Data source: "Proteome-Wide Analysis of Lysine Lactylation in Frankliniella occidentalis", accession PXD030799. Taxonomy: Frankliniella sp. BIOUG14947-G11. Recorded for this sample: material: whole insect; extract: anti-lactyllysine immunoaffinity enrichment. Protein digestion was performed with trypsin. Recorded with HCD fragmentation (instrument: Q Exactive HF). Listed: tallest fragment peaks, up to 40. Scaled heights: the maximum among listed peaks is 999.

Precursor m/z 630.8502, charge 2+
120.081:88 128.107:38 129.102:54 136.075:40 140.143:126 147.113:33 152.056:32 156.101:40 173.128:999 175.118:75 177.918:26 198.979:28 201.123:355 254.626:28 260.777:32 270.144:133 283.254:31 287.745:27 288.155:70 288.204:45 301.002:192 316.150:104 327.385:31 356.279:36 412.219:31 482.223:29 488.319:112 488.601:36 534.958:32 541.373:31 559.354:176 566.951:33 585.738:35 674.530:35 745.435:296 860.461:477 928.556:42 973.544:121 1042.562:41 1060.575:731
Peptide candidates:
* SISLDWAK[Lactyl]LR, 0.90
Chemical formula: C57H93N15O17
Share of listed intensity explained: 76%
Backbone bonds with an ion: 8 of 9
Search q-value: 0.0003
Residues the ladder does not order: S1-I2
Peak annotations:
  173.128 a2
  175.118 y1
  201.123 b2
  270.144 b3-H2O
  288.155 b3
  288.204 y2
  316.150 internal SLD
  488.319 y3
  559.354 y4
  745.435 y5
  860.461 y6
  973.544 y7
  1042.562 y8-H2O
  1060.575 y8